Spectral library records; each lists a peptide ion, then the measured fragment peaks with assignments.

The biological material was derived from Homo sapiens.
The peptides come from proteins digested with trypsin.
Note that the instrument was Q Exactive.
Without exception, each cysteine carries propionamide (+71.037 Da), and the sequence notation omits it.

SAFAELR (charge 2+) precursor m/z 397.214
'60.045' '5' a1,
'70.065' '13',
'72.081' '20',
'74.060' '4',
'84.045' '4' imm E-H2O,
'84.081' '11',
'86.097' '100' imm L/I,
'88.039' '3',
'102.055' '4' imm E,
'110.071' '8',
'120.081' '48' imm F,
'129.102' '19',
'130.086' '5',
'136.075' '7',
'141.063' '5',
'147.112' '11',
'159.076' '15' b2,
'173.128' '2',
'175.118' '10' y1,
'185.164' '6',
'187.108' '4',
'191.117' '5' internal AF-CO,
'199.180' '26',
'219.113' '3' internal AF,
'227.174' '6',
'251.150' '2',
'258.144' '11',
'261.155' '29',
'288.202' '9' y2,
'310.175' '7',
'315.177' '3',
'381.213' '8',
'417.245' '7' y3,
'451.228' '3',
'462.235' '3',
'488.281' '14' y4,
'567.312' '19',
'580.274' '4',
'635.346' '17' y5,
'680.397' '5'
Match confidence: 98%